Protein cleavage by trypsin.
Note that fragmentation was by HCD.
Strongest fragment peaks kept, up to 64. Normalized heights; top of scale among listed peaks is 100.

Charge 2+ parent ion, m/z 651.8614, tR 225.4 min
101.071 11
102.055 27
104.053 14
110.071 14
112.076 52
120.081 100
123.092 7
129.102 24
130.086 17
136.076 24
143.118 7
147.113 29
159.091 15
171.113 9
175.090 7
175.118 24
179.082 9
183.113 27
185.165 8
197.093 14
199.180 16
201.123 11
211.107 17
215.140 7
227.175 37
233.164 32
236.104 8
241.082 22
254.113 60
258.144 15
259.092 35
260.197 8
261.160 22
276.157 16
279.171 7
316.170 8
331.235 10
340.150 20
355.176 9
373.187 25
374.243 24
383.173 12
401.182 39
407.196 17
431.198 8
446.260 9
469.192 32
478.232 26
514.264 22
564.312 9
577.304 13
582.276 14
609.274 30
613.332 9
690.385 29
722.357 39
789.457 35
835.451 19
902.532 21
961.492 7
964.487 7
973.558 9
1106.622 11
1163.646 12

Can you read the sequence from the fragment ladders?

In neutral form, the 2+ precursor at m/z 651.8614 has a mass of 1301.708 Da.

y ions read from the C-terminal end; the starting point is water plus a proton (19.018):
y1 147.113: +128.095 = K
y2 260.197: +113.084 = L/I
y3 331.235: +71.038 = A
y4 446.260: +115.025 = D
y5 577.304: +131.044 = M
y6 690.385: +113.081 = L/I
y7 789.457: +99.072 = V
y8 902.532: +113.075 = L/I
y10 1106.622: +204.090 = a gap (could be F + G, in either order)
y11 1163.646: +57.024 = G
Step from the last y ion to MH+: 139.07 = P with the terminal +42.01

With a proton (1.007) as the starting point, the b ladder from the N-terminus reads:
b ion 197.093: +196.086 = an unassigned stretch
b ion 254.113: +57.020 = G
b ion 401.182: +147.069 = F
b ion 514.264: +113.082 = L/I
b ion 613.332: +99.068 = V

The peptide matched here is [+42.0106]-PGGFLVIMDALK; its mass is calculated as 1301.705 Da. The steps do not tell L from I, so the letters chosen there are not shown by the ladders.

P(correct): 99%
Explained peaks: 104.053 = Imm-M | 112.076 = a1+ | 120.081 = Imm-F | 129.102 = y1-H2O+ | 130.086 = y1-NH3+ | 147.113 = y1+ | 179.082 = b2-H2O+ | 197.093 = b2+ | 233.164 = internal FL-CO | 236.104 = b3-H2O+ | 254.113 = b3+ | 260.197 = y2+ | 261.160 = internal FL | 331.235 = y3+ | 373.187 = a4+ | 383.173 = b4-H2O+ | 401.182 = b4+ | 431.198 = internal IMDA | 446.260 = y4+ | 514.264 = b5+ | 577.304 = y5+ | 613.332 = b6+ | 690.385 = y6+ | 789.457 = y7+ | 902.532 = y8+ | 1106.622 = y10+ | 1163.646 = y11+